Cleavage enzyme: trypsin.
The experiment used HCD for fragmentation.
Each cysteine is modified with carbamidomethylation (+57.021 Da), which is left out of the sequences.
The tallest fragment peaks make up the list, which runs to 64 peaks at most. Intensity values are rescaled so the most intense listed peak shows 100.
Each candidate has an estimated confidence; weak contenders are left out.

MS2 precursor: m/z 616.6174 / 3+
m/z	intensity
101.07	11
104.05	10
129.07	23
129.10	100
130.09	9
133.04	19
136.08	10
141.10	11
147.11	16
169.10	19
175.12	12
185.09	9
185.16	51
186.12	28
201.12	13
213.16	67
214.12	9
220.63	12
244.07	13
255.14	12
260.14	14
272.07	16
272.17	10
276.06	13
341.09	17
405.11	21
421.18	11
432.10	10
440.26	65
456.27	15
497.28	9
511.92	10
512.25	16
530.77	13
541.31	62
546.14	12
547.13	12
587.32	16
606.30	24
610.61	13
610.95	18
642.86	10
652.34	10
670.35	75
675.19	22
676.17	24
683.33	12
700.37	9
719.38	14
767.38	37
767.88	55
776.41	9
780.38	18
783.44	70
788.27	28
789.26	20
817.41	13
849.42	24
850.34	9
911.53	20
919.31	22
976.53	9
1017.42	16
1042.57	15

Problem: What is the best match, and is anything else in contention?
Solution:
#1 QCCDEIMKIETPAPR [confident, 99%]

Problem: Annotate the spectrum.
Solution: 101.07 a1 | 104.05 Imm-M | 133.04 Imm-C(cam) | 141.10 internal PA-CO | 169.10 internal PA | 175.12 y1 | 220.63 y4^2+ | 255.14 y2-NH3 | 260.14 internal MK | 272.07 b2-NH3 | 272.17 y2 | 276.06 internal CD | 405.11 internal CDE | 432.10 b3-NH3 | 440.26 y4 | 456.27 y8^2+ | 541.31 y5 | 546.14 b4-H2O | 547.13 b4-NH3 | 610.61 precursor-H2O^3+ | 610.95 precursor-NH3^3+ | 642.86 y11^2+ | 652.34 y6-H2O | 670.35 y6 | 675.19 b5-H2O | 676.17 b5-NH3 | 700.37 y12^2+ | 780.38 y13^2+ | 783.44 y7 | 788.27 b6-H2O | 789.26 b6-NH3 | 911.53 y8 | 919.31 b7-H2O | 1042.57 y9

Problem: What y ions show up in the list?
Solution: y1, y2, y4, y5, y6, y7, y8, y9, y11, y12 and y13.

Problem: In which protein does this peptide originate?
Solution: Rhotekin (RTKN, Q9BST9), residues 423 to 437.

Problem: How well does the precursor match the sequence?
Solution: The error is -3.9 ppm relative to the theoretical m/z of 616.6198.

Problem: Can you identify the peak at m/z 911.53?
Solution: The ion y8 gives the peak at m/z 911.53; it corresponds to the last 8 residues (KIETPAPR), charge 1+.